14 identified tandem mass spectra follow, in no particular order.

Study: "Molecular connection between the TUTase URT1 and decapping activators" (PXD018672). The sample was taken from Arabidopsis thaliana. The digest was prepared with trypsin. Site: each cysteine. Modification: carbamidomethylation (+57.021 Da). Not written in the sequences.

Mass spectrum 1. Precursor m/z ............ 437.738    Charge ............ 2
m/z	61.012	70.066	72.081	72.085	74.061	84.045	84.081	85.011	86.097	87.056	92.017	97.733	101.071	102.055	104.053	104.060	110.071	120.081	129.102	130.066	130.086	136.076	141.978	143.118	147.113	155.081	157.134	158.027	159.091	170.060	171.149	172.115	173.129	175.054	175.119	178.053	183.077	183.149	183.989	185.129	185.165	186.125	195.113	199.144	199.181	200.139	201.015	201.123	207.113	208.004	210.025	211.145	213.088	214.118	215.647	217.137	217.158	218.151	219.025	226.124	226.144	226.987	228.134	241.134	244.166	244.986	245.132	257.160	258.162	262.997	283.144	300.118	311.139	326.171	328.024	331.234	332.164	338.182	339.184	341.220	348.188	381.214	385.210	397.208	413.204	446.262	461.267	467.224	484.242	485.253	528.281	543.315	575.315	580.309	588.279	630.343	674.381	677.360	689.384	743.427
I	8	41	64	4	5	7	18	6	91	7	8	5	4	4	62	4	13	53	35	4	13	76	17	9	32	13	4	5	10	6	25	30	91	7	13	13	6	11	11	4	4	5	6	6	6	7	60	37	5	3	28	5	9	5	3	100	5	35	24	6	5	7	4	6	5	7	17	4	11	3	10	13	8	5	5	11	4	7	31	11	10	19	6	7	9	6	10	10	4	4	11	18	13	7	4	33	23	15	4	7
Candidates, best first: {"MLSPDIAK": "99%"}
Neutral mass: 873.461 Da
Order taken from the database: none
Peak assignments: 217.137 = a2, 86.097 = Imm-L/I, 104.053 = Imm-M, 70.066 = Imm-P, 201.123 = y2-NH3, 129.102 = y1-H2O, 218.151 = y2, 630.343 = y6, 147.113 = y1, 84.081 = Imm-K-NH3, 543.315 = y5, 245.132 = b2, 300.118 = int SPD, 130.086 = y1-NH3, 331.234 = y3, 413.204 = int LSPD, 397.208 = int PDIA, 200.139 = y2-H2O, 743.427 = y7, 446.262 = y4, 326.171 = int PDI, 332.164 = b3

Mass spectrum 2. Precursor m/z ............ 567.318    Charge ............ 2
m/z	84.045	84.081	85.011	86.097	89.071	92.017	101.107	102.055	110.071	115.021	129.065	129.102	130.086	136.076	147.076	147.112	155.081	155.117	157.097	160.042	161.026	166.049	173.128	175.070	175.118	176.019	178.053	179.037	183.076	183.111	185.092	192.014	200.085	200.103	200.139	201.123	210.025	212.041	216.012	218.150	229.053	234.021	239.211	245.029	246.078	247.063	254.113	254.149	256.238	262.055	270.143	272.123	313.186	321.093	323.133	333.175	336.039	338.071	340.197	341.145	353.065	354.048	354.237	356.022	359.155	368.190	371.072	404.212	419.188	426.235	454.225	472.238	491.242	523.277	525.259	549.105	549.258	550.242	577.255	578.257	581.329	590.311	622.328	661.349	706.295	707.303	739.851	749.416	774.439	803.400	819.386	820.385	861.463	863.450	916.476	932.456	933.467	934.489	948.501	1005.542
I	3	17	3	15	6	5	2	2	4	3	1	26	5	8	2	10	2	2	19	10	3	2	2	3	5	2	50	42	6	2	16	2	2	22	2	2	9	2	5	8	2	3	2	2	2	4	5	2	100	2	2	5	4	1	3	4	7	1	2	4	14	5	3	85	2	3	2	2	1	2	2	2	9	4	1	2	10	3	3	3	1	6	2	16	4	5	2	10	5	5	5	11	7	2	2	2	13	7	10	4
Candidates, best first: {"KAANPASYIAK": "90%"}
Neutral mass: 1132.621 Da
Order taken from the database: P5-A6, S7-Y8
Peak assignments: 129.102 = y1-H2O, 84.081 = Imm-K-NH3, 86.097 = Imm-L/I, 147.112 = y1, 749.416 = y7, 218.150 = y2, 136.076 = Imm-Y, 934.489 = y9, 130.086 = y1-NH3, 803.400 = b8, 1005.542 = y10, 368.190 = b4-NH3, 200.139 = b2, 916.476 = b9, 254.149 = b3-NH3, 101.107 = a1, 183.111 = b2-NH3, 863.450 = y8, 622.328 = b7-H2O, 201.123 = y2-NH3, 581.329 = y5

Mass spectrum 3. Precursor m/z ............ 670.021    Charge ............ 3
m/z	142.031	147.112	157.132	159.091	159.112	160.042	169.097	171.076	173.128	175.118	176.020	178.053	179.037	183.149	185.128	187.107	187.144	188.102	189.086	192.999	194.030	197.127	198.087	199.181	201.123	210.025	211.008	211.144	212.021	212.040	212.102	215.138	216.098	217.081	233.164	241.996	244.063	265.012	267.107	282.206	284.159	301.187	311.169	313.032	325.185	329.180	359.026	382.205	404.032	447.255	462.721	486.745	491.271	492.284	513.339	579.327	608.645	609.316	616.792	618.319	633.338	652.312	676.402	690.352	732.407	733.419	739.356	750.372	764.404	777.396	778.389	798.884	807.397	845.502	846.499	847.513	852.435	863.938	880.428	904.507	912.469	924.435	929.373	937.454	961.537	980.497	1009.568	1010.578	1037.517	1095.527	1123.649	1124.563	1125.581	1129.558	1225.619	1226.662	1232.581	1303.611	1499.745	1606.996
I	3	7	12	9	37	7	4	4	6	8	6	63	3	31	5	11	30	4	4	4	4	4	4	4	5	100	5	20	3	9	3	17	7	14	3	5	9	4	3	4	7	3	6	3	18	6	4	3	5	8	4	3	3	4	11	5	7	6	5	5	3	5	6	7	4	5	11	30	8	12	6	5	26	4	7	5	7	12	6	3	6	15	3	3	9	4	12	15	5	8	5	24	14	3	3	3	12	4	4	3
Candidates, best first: {"LAPLNPVAHDQICSGLFR": "99%"}
Neutral mass: 2007.041 Da
Order taken from the database: L1-A2, P6-V7, G15-F17
Peak assignments: 750.372 = y13^2+, 807.397 = y14^2+, 157.132 = a2, 863.938 = y15^2+, 1232.581 = y10, 739.356 = y6, 175.118 = y1, 1095.527 = y9, 608.645 = y16^3+, 852.435 = y7, 778.389 = b15-H2O^2+, 912.469 = y16^2+, 798.884 = y14-NH3^2+, 616.792 = y10^2+, 579.327 = y5, 652.312 = y11^2+, 185.128 = b2, 1303.611 = y11, 492.284 = y4, 980.497 = y8, 1499.745 = y13

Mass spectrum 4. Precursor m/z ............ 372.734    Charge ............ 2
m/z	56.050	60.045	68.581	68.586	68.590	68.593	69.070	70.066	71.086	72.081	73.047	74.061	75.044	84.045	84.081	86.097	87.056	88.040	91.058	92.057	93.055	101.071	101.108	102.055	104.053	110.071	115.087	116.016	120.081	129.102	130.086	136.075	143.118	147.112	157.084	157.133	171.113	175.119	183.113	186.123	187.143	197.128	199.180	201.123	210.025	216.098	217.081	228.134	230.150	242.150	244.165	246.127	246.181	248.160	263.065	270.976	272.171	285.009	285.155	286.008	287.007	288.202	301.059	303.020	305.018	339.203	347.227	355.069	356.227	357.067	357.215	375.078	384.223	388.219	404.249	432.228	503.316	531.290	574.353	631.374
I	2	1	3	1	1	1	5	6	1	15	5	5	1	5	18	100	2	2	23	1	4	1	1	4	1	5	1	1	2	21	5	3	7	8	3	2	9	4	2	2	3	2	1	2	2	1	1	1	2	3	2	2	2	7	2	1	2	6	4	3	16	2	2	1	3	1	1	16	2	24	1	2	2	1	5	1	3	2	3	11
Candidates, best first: {"IGAVGVTK": "99%"}
Protein's organism: Arabidopsis thaliana
Neutral mass: 743.453 Da
Order taken from the database: none
Peak assignments: 86.097 = Imm-L/I, 129.102 = y1-H2O, 84.081 = Imm-K-NH3, 72.081 = Imm-V, 631.374 = y7, 171.113 = b2, 147.112 = y1, 248.160 = y2, 143.118 = a2, 74.061 = Imm-T, 404.249 = y4, 130.086 = y1-NH3, 285.155 = int GAVG, 574.353 = y6, 503.316 = y5, 242.150 = b3, 230.150 = y2-H2O, 201.123 = int VT, 183.113 = int VT-H2O, 228.134 = int GAV, 347.227 = y3, 101.108 = Imm-K

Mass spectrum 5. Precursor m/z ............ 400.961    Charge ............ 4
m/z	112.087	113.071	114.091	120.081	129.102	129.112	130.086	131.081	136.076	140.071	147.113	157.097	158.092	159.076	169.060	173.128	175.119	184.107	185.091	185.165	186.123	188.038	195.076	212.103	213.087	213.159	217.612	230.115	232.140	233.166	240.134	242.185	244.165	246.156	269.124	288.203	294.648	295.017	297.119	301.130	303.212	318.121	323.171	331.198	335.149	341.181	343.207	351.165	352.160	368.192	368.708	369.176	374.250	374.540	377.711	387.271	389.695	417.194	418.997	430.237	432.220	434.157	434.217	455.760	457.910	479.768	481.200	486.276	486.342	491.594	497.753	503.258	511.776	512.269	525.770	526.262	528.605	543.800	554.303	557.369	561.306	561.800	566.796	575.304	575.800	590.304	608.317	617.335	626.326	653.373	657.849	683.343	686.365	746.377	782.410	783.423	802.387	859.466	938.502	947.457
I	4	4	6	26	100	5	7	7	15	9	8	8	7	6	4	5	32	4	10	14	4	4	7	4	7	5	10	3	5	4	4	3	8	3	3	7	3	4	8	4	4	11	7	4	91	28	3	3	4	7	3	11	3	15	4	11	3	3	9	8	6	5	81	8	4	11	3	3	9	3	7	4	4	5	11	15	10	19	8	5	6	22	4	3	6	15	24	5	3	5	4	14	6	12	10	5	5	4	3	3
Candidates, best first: {"QTGVEKRPDGVVCR": "99%"}
Neutral mass: 1599.815 Da
Order taken from the database: K6-R7, P8-D9, G10-V11
Peak assignments: 129.102 = int GV-CO, 335.149 = y2, 434.217 = y3, 175.119 = y1, 608.317 = y10^2+, 543.800 = y9^2+, 590.304 = y5, 526.262 = b10-NH3^2+, 369.176 = b4-NH3, 318.121 = y2-NH3, 525.770 = b10-H2O^2+, 782.410 = b7-NH3, 217.612 = y3^2+, 157.097 = int GV, 497.753 = b9-NH3^2+, 131.081 = int TG-CO, 158.092 = y1-NH3, 213.087 = b2-NH3, 368.192 = b4-H2O, 575.800 = b11-NH3^2+, 686.365 = y12^2+, 159.076 = int TG, 802.387 = y7, 129.112 = Imm-R, 112.087 = Imm-R-NH3, 457.910 = y12^3+, 212.103 = b2-H2O, 657.849 = y11^2+, 491.594 = y13^3+, 575.304 = b11-H2O^2+, 269.124 = b3-H2O, 417.194 = y3-NH3, 230.115 = b2

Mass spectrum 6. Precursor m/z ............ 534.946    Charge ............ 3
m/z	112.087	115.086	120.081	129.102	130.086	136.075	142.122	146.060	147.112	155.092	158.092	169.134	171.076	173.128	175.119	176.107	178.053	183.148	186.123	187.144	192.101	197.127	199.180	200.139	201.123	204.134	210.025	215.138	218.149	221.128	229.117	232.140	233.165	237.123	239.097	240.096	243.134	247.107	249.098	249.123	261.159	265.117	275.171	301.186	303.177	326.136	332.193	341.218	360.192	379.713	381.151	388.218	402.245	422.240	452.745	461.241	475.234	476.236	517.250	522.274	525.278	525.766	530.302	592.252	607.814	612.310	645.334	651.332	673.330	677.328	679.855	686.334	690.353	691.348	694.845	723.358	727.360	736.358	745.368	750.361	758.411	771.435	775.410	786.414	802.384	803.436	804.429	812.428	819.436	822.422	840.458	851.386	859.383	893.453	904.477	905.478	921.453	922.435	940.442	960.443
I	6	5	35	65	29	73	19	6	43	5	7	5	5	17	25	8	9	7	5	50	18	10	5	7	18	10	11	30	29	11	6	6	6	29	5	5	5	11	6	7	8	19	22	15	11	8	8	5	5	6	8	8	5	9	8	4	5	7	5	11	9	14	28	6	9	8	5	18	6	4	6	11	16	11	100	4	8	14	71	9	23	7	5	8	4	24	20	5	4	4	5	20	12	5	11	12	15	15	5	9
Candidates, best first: {"ITSSGQRDLDQVAGR": "99%"}
Neutral mass: 1601.816 Da
Order taken from the database: G5-D8
Peak assignments: 694.845 = y13^2+, 745.368 = y14^2+, 187.144 = a2, 215.138 = b2, 530.302 = y5, 175.119 = y1, 758.411 = y7, 651.332 = y12^2+, 736.358 = y14-H2O^2+, 686.334 = b13^2+, 303.177 = y3, 197.127 = b2-H2O, 607.814 = y11^2+, 158.092 = y1-NH3, 232.140 = y2, 112.087 = Imm-R-NH3, 379.713 = y7^2+, 645.334 = y6, 402.245 = y4

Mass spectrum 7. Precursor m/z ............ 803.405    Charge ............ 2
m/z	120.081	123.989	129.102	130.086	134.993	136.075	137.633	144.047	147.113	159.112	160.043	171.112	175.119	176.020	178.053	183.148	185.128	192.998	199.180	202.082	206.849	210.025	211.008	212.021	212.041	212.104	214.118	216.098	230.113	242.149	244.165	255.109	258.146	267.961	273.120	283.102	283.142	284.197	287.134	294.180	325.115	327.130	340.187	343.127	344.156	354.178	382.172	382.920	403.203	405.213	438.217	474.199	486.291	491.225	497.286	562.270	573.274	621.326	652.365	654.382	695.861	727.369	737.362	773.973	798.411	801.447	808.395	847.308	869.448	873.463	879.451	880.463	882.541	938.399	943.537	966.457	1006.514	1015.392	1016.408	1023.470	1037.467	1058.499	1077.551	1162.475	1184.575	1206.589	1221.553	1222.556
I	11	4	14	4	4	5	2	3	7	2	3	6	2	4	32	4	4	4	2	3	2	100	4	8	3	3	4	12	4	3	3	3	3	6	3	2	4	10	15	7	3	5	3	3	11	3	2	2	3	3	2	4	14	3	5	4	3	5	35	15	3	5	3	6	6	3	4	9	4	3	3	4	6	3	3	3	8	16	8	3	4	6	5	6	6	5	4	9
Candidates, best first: {"SQALEAHAASFAQFK": "99%"}
Neutral mass: 1604.795 Da
Order taken from the database: S1-Q2, F11-A12
Peak assignments: 287.134 = b3, 129.102 = y1-H2O, 216.098 = b2, 120.081 = Imm-F, 1006.514 = y9, 294.180 = y2, 147.113 = y1, 1184.575 = b12, 798.411 = y7, 1077.551 = y10, 1206.589 = y11, 727.369 = y6, 130.086 = y1-NH3, 808.395 = b8, 869.448 = y8, 737.362 = b7, 695.861 = y13^2+, 405.213 = y3-NH3, 966.457 = b10

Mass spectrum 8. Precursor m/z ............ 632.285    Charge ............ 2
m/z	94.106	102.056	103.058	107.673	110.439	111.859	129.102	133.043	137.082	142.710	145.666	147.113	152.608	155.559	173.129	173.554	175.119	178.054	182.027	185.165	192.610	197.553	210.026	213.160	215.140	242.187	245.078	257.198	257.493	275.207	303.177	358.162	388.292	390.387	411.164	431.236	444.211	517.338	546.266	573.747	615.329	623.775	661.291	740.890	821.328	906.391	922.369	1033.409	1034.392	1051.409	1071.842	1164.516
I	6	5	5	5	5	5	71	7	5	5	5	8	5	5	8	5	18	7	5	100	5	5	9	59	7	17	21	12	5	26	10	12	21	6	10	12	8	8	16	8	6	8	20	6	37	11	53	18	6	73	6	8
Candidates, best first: {"VLETCDDQQR": "99%"}
Neutral mass: 1262.555 Da
Order taken from the database: V1-L2
Peak assignments: 185.165 = a2, 1051.409 = y8, 213.160 = b2, 922.369 = y7, 821.328 = y6, 661.291 = y5, 175.119 = y1, 1033.409 = y8-H2O, 546.266 = y4, 431.236 = y3, 303.177 = y2, 411.164 = y6^2+, 623.775 = p-NH3^2+, 573.747 = y9-H2O^2+, 133.043 = Imm-C(cam), 1034.392 = y8-NH3, 102.056 = Imm-E

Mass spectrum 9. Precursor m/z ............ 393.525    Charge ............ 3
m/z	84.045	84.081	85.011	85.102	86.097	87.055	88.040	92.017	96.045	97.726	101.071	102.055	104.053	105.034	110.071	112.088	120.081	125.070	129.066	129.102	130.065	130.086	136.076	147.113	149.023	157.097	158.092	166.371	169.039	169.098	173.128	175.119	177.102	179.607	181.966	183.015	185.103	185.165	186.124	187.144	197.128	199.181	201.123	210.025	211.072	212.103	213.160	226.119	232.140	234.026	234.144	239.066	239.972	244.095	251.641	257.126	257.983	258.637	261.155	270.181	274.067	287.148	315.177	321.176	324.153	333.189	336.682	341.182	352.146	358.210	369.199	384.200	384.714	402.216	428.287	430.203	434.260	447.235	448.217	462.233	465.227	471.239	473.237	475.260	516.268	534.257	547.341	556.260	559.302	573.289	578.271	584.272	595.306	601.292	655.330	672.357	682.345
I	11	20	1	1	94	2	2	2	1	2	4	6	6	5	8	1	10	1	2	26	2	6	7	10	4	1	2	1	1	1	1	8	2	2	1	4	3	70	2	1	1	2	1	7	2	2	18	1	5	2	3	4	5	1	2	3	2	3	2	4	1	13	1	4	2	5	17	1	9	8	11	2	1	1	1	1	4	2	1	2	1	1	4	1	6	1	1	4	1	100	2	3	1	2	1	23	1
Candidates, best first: {"GKFNMQDPNK": "90%"}
Neutral mass: 1177.553 Da
Order taken from the database: G1-K2
Peak assignments: 129.102 = y1-H2O, 84.081 = Imm-K-NH3, 84.045 = Imm-Q-NH3, 147.113 = y1, 120.081 = Imm-F, 358.210 = y3, 130.086 = y1-NH3, 104.053 = Imm-M, 333.189 = b3, 101.071 = Imm-Q, 473.237 = y4, 584.272 = y5-NH3, 447.235 = b4, 186.124 = b2, 158.092 = b3-H2O^2+, 88.040 = Imm-D, 261.155 = y2, 578.271 = b5, 87.055 = Imm-N, 179.607 = y3^2+, 601.292 = y5, 315.177 = b3-H2O, 341.182 = y3-NH3, 430.203 = b4-NH3, 169.098 = b2-NH3

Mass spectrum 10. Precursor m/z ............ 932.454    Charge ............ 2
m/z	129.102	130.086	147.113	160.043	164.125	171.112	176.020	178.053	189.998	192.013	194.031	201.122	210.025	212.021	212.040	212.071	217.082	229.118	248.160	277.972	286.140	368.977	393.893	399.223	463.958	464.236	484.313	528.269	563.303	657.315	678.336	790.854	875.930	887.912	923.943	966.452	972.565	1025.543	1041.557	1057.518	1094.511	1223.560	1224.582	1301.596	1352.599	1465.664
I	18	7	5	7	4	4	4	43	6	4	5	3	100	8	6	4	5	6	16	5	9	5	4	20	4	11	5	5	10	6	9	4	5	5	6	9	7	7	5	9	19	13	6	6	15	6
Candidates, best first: {"LGIDLEEGACKDVSETK": "99%"}
Protein's organism: Arabidopsis thaliana
Neutral mass: 1862.893 Da
Order taken from the database: L1-G2, G8-A9, C10-K11, S14-E15
Peak assignments: 399.223 = b4, 1094.511 = y10, 129.102 = y1-H2O, 248.160 = y2, 1352.599 = y12, 1223.560 = y11, 464.236 = y4, 563.303 = y5, 966.452 = y8, 286.140 = int GID, 678.336 = y6, 130.086 = y1-NH3, 923.943 = p-NH3^2+, 1301.596 = b12, 1465.664 = y13, 147.113 = y1, 790.854 = y14^2+, 171.112 = b2

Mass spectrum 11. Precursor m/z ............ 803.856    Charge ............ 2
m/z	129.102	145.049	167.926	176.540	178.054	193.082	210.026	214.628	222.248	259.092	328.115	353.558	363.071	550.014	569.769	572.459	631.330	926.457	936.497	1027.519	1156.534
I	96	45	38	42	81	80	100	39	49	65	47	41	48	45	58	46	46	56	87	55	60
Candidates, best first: {"LGSKPEENATEEESS": "90%"}
Protein's organism: Arabidopsis thaliana
Neutral mass: 1605.697 Da
Order taken from the database: L1-A9
Peak assignments: 193.082 = y2, 1156.534 = b11, 569.769 = b11-H2O^2+, 926.457 = b9, 1027.519 = b10

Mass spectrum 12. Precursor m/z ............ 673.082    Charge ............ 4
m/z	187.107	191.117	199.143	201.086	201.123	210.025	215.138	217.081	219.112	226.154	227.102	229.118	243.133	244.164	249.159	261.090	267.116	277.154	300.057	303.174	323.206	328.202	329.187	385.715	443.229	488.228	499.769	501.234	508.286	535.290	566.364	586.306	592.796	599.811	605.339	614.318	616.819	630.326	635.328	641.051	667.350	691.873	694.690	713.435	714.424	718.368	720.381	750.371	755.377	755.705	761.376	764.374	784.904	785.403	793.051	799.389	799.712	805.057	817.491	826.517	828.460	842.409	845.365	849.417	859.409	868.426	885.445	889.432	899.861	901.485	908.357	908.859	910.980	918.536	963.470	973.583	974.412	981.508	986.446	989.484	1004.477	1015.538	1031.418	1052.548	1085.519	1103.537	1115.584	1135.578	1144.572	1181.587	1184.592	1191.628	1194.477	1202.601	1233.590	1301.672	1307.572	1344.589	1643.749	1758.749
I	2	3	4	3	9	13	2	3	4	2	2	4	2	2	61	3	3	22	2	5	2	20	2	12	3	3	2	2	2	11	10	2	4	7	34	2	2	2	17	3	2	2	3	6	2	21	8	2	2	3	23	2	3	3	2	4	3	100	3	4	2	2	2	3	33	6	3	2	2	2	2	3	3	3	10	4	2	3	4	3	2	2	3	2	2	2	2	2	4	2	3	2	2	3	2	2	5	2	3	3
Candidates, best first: {"LYMEARPMEEGLAEAIDDGRIGPR": "99%"}
Protein's organism: Arabidopsis thaliana
Neutral mass: 2688.299 Da
Order taken from the database: P7-M8, G19-R24
Peak assignments: 805.057 = y22^3+, 249.159 = a2, 859.409 = y23^3+, 761.376 = y21^3+, 277.154 = b2, 718.368 = y20^3+, 328.202 = y6^2+, 635.328 = y12^2+, 385.715 = y7^2+, 535.290 = y10^2+, 963.470 = y18^2+, 201.123 = int ID-CO, 720.381 = y14^2+, 599.811 = y11^2+, 868.426 = y8-NH3, 1307.572 = b11, 229.118 = int ID, 785.403 = y15^2+ iso1, 694.690 = y19^3+, 261.090 = int ME, 488.228 = b8-NH3^2+, 849.417 = y16^2+, 784.904 = y15^2+, 201.086 = int EA, 981.508 = y9-NH3, 885.445 = y8, 443.229 = y8^2+, 764.374 = b6, 691.873 = y13^2+, 499.769 = y9^2+, 1052.548 = y10-NH3, 1181.587 = y11-NH3

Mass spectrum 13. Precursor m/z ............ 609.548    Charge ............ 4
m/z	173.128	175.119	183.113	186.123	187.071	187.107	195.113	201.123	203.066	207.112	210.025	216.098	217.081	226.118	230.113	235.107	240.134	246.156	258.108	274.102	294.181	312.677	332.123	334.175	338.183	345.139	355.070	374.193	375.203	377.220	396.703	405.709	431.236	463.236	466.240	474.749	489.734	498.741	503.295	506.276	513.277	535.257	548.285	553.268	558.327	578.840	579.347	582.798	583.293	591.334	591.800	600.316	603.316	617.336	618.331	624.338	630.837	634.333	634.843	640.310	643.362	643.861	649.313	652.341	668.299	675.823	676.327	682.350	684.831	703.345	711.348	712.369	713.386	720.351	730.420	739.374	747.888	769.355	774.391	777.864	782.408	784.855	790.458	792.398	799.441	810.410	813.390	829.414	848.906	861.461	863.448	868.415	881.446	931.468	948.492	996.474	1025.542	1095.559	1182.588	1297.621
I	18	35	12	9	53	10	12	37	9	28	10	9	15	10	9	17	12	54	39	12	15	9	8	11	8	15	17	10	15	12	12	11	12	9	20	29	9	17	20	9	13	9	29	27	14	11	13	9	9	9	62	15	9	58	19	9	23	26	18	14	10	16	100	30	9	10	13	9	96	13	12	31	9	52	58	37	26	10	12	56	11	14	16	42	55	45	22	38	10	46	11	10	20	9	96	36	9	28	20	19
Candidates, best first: {"GASLHSVSAADAADSFSMLNKEAR": "99%"}
Neutral mass: 2434.163 Da
Order taken from the database: G1-S3, L4-H5, K21-E22
Peak assignments: 649.313 = y11^2+, 948.492 = y8, 684.831 = y12^2+, 591.800 = y10^2+, 617.336 = y5, 730.420 = y6, 777.864 = y14^2+, 246.156 = y2, 187.071 = int AD, 720.351 = y13^2+, 861.461 = y7, 810.410 = b9, 792.398 = b9-H2O, 258.108 = int AAD, 739.374 = b8, 201.123 = int SL, 996.474 = b11, 175.119 = y1, 652.341 = b7, 474.749 = y8^2+, 548.285 = y9^2+, 207.112 = int SF-CO, 1095.559 = y9, 553.268 = b6, 634.333 = b7-H2O, 813.390 = y15^2+, 881.446 = b10, 503.295 = y4, 1182.588 = y10, 466.240 = b5, 1297.621 = y11, 173.128 = int SL-CO, 498.741 = b11^2+, 235.107 = int SF, 600.316 = y5-NH3, 345.139 = int SAAD, 640.310 = y11-H2O^2+, 676.327 = y12-H2O^2+ iso1, 274.102 = int ADS, 431.236 = y7^2+, 396.703 = b9-H2O^2+, 711.348 = y13-H2O^2+, 183.113 = int SL-H2O, 405.709 = b9^2+, 848.906 = y16^2+, 187.107 = int SV, 675.823 = y12-H2O^2+, 769.355 = y14-NH3^2+, 489.734 = b11-H2O^2+, 931.468 = y8-NH3, 216.098 = b3, 535.257 = b6-H2O, 203.066 = int DS, 230.113 = int SAA, 583.293 = y10-NH3^2+, 582.798 = y10-H2O^2+, 338.183 = int SLH

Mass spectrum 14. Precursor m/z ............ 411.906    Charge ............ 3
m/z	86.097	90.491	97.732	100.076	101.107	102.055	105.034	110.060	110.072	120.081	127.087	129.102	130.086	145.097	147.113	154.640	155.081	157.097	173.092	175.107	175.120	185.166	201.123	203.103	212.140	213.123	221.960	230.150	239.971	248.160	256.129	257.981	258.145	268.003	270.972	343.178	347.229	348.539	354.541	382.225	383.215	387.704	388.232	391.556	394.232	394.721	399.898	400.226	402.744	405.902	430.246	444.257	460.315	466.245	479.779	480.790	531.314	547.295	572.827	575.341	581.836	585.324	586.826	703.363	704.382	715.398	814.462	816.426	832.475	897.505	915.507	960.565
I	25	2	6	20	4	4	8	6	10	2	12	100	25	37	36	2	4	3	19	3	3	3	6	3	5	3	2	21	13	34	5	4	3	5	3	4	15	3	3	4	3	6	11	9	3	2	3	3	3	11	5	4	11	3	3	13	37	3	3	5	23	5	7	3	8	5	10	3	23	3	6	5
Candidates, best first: {"ATTKKEDIVTK": "99%"}
Neutral mass: 1232.696 Da
Order taken from the database: none
Peak assignments: 129.102 = y1-H2O, 145.097 = a2, 531.314 = y9^2+, 147.113 = y1, 248.160 = y2, 86.097 = Imm-L/I, 130.086 = y1-NH3, 832.475 = y7, 581.836 = y10^2+, 230.150 = y2-H2O, 173.092 = b2, 347.229 = y3, 480.790 = y8^2+, 405.902 = p-H2O^3+, 460.315 = y4, 814.462 = y7-H2O, 704.382 = y6, 201.123 = int VT, 387.704 = b7^2+, 960.565 = y8, 256.129 = b3-H2O, 575.341 = y5, 102.055 = Imm-E, 155.081 = b2-H2O, 101.107 = Imm-K, 175.107 = int TT-CO, 258.145 = int KE, 203.103 = int TT, 572.827 = y10-H2O^2+